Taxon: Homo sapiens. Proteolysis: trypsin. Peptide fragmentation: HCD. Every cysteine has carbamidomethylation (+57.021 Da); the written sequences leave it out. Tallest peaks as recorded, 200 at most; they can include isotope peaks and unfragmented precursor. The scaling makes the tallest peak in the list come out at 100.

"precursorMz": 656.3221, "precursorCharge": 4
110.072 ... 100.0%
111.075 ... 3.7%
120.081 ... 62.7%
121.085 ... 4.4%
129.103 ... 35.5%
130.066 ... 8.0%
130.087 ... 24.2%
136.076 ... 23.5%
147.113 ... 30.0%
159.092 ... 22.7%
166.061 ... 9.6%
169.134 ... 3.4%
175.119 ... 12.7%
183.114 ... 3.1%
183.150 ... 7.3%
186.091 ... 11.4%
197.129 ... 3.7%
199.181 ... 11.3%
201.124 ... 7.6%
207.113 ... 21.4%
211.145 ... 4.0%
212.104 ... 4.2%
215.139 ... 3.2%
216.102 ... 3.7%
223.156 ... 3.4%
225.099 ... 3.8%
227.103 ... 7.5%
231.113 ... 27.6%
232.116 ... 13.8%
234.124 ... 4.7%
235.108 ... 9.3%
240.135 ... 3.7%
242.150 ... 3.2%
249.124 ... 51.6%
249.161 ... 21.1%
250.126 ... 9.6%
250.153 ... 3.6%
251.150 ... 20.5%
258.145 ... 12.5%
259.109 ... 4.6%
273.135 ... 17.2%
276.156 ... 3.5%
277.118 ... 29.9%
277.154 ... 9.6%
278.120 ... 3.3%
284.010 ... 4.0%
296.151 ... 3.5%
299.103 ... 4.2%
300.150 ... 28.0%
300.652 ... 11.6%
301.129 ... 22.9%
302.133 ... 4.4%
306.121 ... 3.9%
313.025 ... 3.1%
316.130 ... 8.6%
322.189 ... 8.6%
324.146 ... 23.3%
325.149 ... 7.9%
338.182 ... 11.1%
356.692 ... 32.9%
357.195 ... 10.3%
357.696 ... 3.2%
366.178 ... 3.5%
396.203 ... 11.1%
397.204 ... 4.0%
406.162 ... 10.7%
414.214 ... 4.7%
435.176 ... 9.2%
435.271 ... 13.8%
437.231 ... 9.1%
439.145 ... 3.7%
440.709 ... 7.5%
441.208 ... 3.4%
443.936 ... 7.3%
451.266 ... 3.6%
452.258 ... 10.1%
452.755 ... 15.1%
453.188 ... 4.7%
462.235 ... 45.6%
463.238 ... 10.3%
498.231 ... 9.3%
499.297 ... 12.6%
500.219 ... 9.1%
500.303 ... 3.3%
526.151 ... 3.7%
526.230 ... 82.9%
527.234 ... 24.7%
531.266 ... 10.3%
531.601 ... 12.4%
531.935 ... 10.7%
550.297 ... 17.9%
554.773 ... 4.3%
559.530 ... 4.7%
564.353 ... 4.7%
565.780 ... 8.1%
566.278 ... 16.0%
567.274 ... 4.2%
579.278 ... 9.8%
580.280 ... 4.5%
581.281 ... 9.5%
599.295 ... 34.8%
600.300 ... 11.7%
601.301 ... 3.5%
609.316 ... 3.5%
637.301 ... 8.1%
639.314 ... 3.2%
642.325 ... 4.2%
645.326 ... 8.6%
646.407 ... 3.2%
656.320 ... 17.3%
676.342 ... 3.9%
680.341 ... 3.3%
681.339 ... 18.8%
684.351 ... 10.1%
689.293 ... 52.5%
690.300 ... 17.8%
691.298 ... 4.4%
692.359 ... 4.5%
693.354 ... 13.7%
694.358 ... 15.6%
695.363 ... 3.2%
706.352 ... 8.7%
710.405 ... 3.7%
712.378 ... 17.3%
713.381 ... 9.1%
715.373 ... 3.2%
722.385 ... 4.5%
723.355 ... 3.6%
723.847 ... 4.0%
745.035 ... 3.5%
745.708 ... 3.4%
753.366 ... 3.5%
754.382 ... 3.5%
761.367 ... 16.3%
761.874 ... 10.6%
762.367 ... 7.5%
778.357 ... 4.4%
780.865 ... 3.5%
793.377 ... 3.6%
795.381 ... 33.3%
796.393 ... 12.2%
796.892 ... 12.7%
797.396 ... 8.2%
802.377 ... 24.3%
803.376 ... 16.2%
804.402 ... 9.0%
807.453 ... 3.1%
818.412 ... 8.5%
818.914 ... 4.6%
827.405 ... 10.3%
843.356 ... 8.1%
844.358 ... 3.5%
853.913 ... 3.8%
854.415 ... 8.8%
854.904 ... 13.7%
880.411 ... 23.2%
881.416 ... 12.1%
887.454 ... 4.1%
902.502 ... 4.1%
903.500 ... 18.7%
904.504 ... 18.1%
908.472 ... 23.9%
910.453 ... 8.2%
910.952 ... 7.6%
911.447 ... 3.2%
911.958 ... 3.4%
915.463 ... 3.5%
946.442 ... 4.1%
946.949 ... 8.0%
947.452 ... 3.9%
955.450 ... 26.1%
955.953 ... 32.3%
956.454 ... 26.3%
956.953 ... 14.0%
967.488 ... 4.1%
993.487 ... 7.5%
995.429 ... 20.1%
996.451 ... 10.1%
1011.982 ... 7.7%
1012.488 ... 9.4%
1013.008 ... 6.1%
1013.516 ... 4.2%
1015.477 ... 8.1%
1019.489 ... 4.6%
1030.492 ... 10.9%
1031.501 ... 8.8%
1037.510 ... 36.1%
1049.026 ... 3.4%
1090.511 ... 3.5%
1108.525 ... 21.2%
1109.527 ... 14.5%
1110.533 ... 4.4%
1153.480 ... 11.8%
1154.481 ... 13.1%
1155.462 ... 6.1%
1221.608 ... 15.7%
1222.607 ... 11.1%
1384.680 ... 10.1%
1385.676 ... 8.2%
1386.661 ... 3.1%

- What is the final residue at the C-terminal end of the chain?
  Lysine [K].

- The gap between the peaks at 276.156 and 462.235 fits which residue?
  They sit 186.079 apart, and that matches tryptophan (W) (residue mass 186.079).

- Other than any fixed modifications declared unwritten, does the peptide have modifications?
  Modifications to report: none.

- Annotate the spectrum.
  110.072 immonium H; 120.081 immonium F; 249.124 a2; 462.235 y3; 129.103 y1-H2O; 599.295 y4; 356.692 y5++; 147.113 y1; 277.118 b2; 300.150 y4++; 130.087 y1-NH3; 136.076 immonium Y; 159.092 immonium W; 712.378 y5; 258.145 y2-H2O; 531.601 y13+++ isotope; 600.300 y4 isotope; 300.652 y4++ isotope; 531.935 y13+++ 2nd isotope; 463.238 y3 isotope; 827.405 y6; 531.266 y13+++; 357.195 y5++ isotope; 684.351 y11++; 250.126 a2 isotope; 581.281 y4-H2O; 435.176 HWE-H2O internal; 713.381 y5 isotope; 437.231 IHW internal; 500.219 PVGMD internal; 910.453 y15++; 130.066 y2-NH3++; 910.952 y15++ isotope; 453.188 HWE internal; 414.214 IHY internal; 259.109 b2-H2O; 121.085 immonium F isotope; 853.913 y14++; 111.075 immonium H isotope; 276.156 y2; 601.301 y4 2nd isotope; 366.178 DIH internal; 745.035 y18+++; 278.120 b2 isotope; 357.696 y5++ 2nd isotope; 911.447 y15++ 2nd isotope

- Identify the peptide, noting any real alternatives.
  EFIHYLLDSHRPVGMDIHWEK, probable

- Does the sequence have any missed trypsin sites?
  No missed sites.